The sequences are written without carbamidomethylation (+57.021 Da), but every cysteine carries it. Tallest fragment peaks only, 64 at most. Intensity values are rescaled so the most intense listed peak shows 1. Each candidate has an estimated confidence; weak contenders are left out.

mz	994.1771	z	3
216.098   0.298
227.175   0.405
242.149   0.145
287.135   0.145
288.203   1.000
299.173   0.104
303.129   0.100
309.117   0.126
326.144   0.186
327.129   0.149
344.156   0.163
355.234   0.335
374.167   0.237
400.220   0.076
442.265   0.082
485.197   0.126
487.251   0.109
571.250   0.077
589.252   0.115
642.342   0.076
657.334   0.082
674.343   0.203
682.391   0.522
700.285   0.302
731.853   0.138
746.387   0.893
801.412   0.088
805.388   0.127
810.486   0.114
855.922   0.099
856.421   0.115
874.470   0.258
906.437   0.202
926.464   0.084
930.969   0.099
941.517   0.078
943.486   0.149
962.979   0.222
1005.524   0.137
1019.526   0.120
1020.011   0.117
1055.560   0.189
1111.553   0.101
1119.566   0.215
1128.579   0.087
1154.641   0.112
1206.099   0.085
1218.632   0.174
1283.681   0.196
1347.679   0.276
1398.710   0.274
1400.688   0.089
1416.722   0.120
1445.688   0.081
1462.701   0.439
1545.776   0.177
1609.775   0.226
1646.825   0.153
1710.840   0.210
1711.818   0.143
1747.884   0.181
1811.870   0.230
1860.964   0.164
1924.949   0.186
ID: LIQSQSTNAILTTFN[+0.9840]EVNMKPVM[+15.9949]DLR
Estimated probability: 95%
Modifications: deamidation on N15 and oxidation on M23; Monoisotopic mass: 2979.5045 Da; Precursor mass error: +1.7 ppm; Intensity explained: 79%; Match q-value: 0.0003; From protein: Dihydrolipoyllysine-residue succinyltransferase component of 2-oxoglutarate dehydrogenase complex (sucB, Q1LLP8); Position in protein: 206-231; Organism: Cupriavidus metallidurans; Residues the ladder does not order: S6-A9, M19-K20, P21-D24, L25-R26
Explained peaks:
216.098   0.298 [internal QS]
227.175   0.405 [b2]
242.149   0.145 [internal IQ]
287.135   0.145 [internal TNA]
288.203   1.000 [y2]
299.173   0.104 [internal NAI]
303.129   0.100 [internal SQS]
309.117   0.126 [?]
326.144   0.186 [internal QSQ-H2O]
327.129   0.149 [?]
344.156   0.163 [internal QSQ]
355.234   0.335 [b3]
374.167   0.237 [internal STNA]
400.220   0.076 [internal TNAI]
442.265   0.082 [b4]
485.197   0.126 [?]
487.251   0.109 [?]
571.250   0.077 [?]
589.252   0.115 [?]
642.342   0.076 [y11-CH4SO++]
657.334   0.082 [?]
674.343   0.203 [y11++]
682.391   0.522 [y6-CH4SO]
700.285   0.302 [?]
731.853   0.138 [y12++]
746.387   0.893 [y6]
801.412   0.088 [?]
805.388   0.127 [y13++]
810.486   0.114 [y7-CH4SO]
855.922   0.099 [y14++]
856.421   0.115 [y14++ iso1]
874.470   0.258 [?]
906.437   0.202 [y15++]
926.464   0.084 [b9-NH3]
930.969   0.099 [?]
941.517   0.078 [y8-CH4SO]
943.486   0.149 [b9]
962.979   0.222 [y16++]
1005.524   0.137 [y8]
1019.526   0.120 [y17++]
1020.011   0.117 [?]
1055.560   0.189 [y9-CH4SO]
1111.553   0.101 [?]
1119.566   0.215 [y9]
1128.579   0.087 [?]
1154.641   0.112 [y10-CH4SO]
1206.099   0.085 [y21++]
1218.632   0.174 [y10]
1283.681   0.196 [y11-CH4SO]
1347.679   0.276 [y11]
1398.710   0.274 [y12-CH4SO]
1400.688   0.089 [?]
1416.722   0.120 [?]
1445.688   0.081 [y12-NH3]
1462.701   0.439 [y12]
1545.776   0.177 [y13-CH4SO]
1609.775   0.226 [y13]
1646.825   0.153 [y14-CH4SO]
1710.840   0.210 [?]
1711.818   0.143 [?]
1747.884   0.181 [?]
1811.870   0.230 [y15]
1860.964   0.164 [y16-CH4SO]
1924.949   0.186 [y16]

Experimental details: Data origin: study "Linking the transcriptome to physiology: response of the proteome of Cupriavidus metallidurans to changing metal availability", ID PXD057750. The sample derives from Cupriavidus metallidurans CH34. The sample: medium: Tris-buffered mineral salt medium with sodium gluconate. Digestion protease: trypsin. MS instrument: Orbitrap Exploris 480 | fragmentation: HCD.